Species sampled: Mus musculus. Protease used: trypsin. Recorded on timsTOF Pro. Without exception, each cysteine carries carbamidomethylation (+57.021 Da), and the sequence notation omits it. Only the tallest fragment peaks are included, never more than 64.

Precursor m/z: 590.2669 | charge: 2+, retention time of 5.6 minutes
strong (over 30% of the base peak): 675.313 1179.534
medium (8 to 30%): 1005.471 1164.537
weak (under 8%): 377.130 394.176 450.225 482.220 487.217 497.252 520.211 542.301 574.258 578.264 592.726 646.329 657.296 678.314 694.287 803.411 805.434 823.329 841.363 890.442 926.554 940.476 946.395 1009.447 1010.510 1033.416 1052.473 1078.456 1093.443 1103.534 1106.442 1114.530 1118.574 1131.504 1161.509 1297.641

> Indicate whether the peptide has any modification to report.
No, there is none to report.

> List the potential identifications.
SSDSKPPSCSK
Confidence: 0.99

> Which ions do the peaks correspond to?
mz,ion
394.18,y3
578.26,y5
675.31,y6
803.41,y7
890.44,y8
1005.47,y9
377.13,b4
946.40,b9
1033.42,b10
657.30,y6-H2O
487.22,b5-H2O
1179.53,p

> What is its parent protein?
Rho GTPase-activating protein 26 (Arhgap26, Q6ZQ82), residues 588 to 598.